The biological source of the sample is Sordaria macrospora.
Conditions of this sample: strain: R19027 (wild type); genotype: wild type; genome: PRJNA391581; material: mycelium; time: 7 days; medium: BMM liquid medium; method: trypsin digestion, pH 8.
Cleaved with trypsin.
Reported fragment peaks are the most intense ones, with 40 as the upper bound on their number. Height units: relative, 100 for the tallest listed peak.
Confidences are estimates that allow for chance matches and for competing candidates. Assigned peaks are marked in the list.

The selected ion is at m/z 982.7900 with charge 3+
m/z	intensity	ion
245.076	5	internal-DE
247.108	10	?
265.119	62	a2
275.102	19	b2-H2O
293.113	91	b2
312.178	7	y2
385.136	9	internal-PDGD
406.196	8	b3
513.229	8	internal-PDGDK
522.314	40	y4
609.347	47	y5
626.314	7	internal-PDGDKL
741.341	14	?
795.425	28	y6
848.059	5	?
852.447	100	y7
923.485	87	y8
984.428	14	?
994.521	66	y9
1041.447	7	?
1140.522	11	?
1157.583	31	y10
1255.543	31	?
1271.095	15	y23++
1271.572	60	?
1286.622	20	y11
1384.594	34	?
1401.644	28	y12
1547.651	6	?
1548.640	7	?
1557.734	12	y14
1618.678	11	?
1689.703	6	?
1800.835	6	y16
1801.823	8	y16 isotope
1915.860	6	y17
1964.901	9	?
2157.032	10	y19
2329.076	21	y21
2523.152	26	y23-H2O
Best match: EYIPDGDKLDNEGVDEYAAGWSPLHR [0.99]
Modified residues: none
Formula: C130H188N34O45
Explained intensity: 77%
Backbone bonds with an ion: 17 of 25
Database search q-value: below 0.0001
Stretches of unproven order: E1-Y2, P4-D5, G6-D7, K8-L9, N11-E12, G13-V14, P23-L24, H25-R26